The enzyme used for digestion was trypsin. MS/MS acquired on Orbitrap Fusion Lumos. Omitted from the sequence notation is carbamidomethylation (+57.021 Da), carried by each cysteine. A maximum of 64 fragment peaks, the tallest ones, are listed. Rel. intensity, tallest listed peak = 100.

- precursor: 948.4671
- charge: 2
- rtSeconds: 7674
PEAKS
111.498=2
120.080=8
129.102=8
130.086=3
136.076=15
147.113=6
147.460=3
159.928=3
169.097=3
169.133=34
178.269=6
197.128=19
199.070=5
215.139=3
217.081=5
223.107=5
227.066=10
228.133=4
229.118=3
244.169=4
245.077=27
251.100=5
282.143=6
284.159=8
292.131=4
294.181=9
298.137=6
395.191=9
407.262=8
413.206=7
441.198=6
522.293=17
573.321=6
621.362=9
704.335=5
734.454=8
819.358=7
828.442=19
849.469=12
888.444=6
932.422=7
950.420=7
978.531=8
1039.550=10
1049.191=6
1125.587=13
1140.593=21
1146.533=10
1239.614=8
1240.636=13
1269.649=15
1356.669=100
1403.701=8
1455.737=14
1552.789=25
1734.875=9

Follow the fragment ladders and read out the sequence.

Given a precursor m/z of 948.4671 and a charge of 2+, the neutral mass equals 1894.920 Da.

The y ions, taken from the C-terminus, build up from water plus a proton (19.018):
y1 147.113: +128.095 = K
y2 294.181: +147.068 = F
y3 407.262: +113.081 = L/I
y4 522.293: +115.031 = D
y5 621.362: +99.069 = V
y7 849.469: +228.107 = a gap that could be D + L/I, or E + V, or M + P
y8 1039.550: +190.081 = W(+3.99)
y9 1140.593: +101.043 = T
y10 1269.649: +129.056 = E
y11 1356.669: +87.020 = S
y12 1455.737: +99.068 = V
y13 1552.789: +97.052 = P
What is left from the last y ion to MH+: 343.14 = a gap, not read here

b series, reading in from the N-terminus, initial value a proton (1.007):
b2 245.077: +244.070 = a gap that could be D + E, or M(+15.99) + P
b4 441.198: +196.121 = a gap that could be P + V

Given the precursor mass, the b ion at 245.077 and the y ion at 1552.789 break bonds that are 99.07 apart: V

What the steps support is {244.070}VPVSETW[+3.9949]{228.107}VDLFK; they leave the rest open. L is written for L/I.

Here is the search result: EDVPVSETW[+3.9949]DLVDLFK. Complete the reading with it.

244.070: ED, 244.070 by calculation
228.107: DL, 228.111 by calculation
Calculated mass 1894.920 Da; observed 1894.920 Da.

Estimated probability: 90%
Ions assigned: y1 = 147.11 | y2 = 294.18 | y3 = 407.26 | y4 = 522.29 | y5 = 621.36 | y7 = 849.47 | y8 = 1039.55 | y9 = 1140.59 | y10 = 1269.65 | y11 = 1356.67 | y12 = 1455.74 | y13 = 1552.79 | b2 = 245.08 | b4 = 441.20 | y1-H2O = 129.10 | y1-NH3 = 130.09 | b2-H2O = 227.07 | a2 = 217.08 | a4 = 413.21 | int VP-CO = 169.13 | int VP = 197.13 | int DL = 229.12 | int PVS = 284.16 | int TW[+3.9949] = 292.13 | Imm-F = 120.08